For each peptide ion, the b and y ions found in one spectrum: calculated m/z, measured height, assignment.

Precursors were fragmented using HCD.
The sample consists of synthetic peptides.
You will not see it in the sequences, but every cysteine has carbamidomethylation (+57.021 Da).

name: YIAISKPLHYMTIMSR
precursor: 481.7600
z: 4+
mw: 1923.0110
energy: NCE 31
peakList:
  175.119: 17  # y1
  197.099: 2  # y3 2+
  253.641: 2  # y4 2+
  262.151: 29  # y2
  277.155: 44  # b2
  338.705: 2  # b6 2+
  341.871: 2  # b9 3+
  348.192: 42  # b3
  393.191: 100  # y3
  416.879: 1  # y10 3+
  459.577: 1  # y11 3+
  461.276: 3  # b4
  488.588: 4  # y12 3+
  506.276: 37  # y4
  512.303: 12  # b9 2+
  519.747: 53  # y8 2+
  526.283: 7  # y13 3+
  548.308: 2  # b5
  549.962: 15  # y14 3+
  576.289: 8  # y9 2+
  587.656: 8  # y15 3+
  593.835: 8  # b10 2+
  607.323: 71  # y5
  624.815: 96  # y10 2+
  659.355: 3  # b11 2+
  676.403: 6  # b6
  688.862: 15  # y11 2+
  709.879: 2  # b12 2+
  732.379: 62  # y12 2+
  738.364: 50  # y6
  788.921: 14  # y13 2+
  824.439: 7  # y14 2+
  901.427: 51  # y7
  1023.599: 3  # b9
  1038.486: 16  # y8
  1151.570: 5  # y9
  1248.623: 14  # y10

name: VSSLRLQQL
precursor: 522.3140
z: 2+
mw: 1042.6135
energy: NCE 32
peakList:
  132.102: 45  # y1
  187.108: 34  # b2
  260.160: 10  # y2
  387.224: 4  # b4
  388.219: 3  # y3
  392.737: 3  # b7 2+
  456.767: 3  # b8 2+
  501.303: 8  # y4
  543.325: 16  # b5
  657.404: 20  # y5
  770.488: 13  # y6
  784.468: 55  # b7
  857.520: 98  # y7
  912.526: 15  # b8
  944.552: 100  # y8

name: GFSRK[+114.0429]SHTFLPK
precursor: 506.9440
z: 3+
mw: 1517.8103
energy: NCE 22
peakList:
  147.113: 9  # y1
  205.097: 2  # b2
  244.166: 19  # y2
  357.250: 2  # y3
  371.716: 3  # y6 2+
  389.204: 4  # b6 2+
  415.232: 1  # y7 2+
  457.733: 20  # b7 2+
  504.318: 5  # y4
  508.257: 8  # b8 2+
  581.791: 11  # b9 2+
  605.366: 12  # y5
  638.333: 100  # b10 2+
  657.867: 16  # y10 2+
  686.860: 18  # b11 2+
  742.425: 3  # y6

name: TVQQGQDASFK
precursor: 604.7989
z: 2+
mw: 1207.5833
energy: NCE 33
peakList:
  147.113: 24  # y1
  201.123: 46  # b2
  294.181: 34  # y2
  329.182: 16  # b3
  348.172: 1  # y6 2+
  381.213: 46  # y3
  452.250: 53  # y4
  457.241: 2  # b4
  504.741: 5  # y9 2+
  567.277: 42  # y5
  695.336: 10  # y6
  752.357: 100  # y7
  880.416: 31  # y8
  1008.474: 28  # y9

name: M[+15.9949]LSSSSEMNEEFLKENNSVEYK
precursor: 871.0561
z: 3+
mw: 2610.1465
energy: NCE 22
peakList:
  261.127: 33  # b2
  310.176: 4  # y2
  348.159: 11  # b3
  435.191: 2  # b4
  685.851: 2  # y11 2+
  750.372: 2  # y12 2+
  853.405: 6  # y7
  871.915: 31  # y14 2+
  937.435: 9  # y15 2+
  982.448: 4  # y8
  1001.957: 6  # y16 2+
  1045.473: 17  # y17 2+
  1088.989: 17  # y18 2+
  1132.505: 35  # y19 2+
  1176.021: 100  # y20 2+
  1232.563: 6  # y21 2+

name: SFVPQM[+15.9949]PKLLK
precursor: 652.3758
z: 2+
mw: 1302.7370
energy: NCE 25
peakList:
  147.113: 4  # y1
  235.108: 53  # b2
  260.197: 3  # y2
  334.176: 17  # b3
  485.791: 100  # y8 2+
  535.326: 24  # y9 2+
  559.287: 2  # b5
  598.429: 5  # y5
  706.323: 1  # b6
  745.464: 3  # y6
  873.523: 2  # y7
  970.575: 70  # y8
  1044.555: 1  # b9
  1069.644: 3  # y9
  1157.639: 2  # b10

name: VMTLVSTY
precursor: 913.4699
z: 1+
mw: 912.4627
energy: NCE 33
peakList:
  182.081: 7  # y1
  231.116: 40  # b2
  283.129: 13  # y2
  332.164: 100  # b3
  370.161: 3  # y3
  445.248: 52  # b4
  544.316: 9  # b5
  631.348: 3  # b6

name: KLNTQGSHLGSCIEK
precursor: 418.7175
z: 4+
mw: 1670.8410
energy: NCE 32
peakList:
  147.113: 65  # y1
  242.186: 22  # b2
  276.155: 44  # y2
  356.229: 28  # b3
  389.239: 31  # y3
  433.728: 7  # b8 2+
  457.277: 21  # b4
  472.237: 38  # y8 2+
  515.753: 7  # y9 2+
  518.780: 6  # b10 2+
  544.264: 51  # y10 2+
  549.270: 16  # y4
  562.296: 6  # b11 2+
  636.302: 15  # y5
  658.817: 3  # y12 2+
  693.324: 100  # y6
  806.408: 53  # y7
  866.448: 4  # b8

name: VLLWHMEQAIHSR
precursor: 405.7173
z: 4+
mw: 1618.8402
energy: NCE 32
peakList:
  175.119: 24  # y1
  200.109: 25  # y3 2+
  213.160: 20  # b2
  256.651: 4  # y4 2+
  262.151: 32  # y2
  292.169: 3  # y5 2+
  356.198: 4  # y6 2+
  370.182: 33  # y9 3+
  399.210: 100  # y3
  432.208: 17  # y10 3+
  469.903: 7  # y11 3+
  486.240: 19  # y8 2+
  512.294: 33  # y4
  554.769: 78  # y9 2+
  583.331: 30  # y5
  647.809: 15  # y10 2+
  711.390: 24  # y6
  840.432: 50  # y7
  971.473: 48  # y8
  1108.532: 5  # y9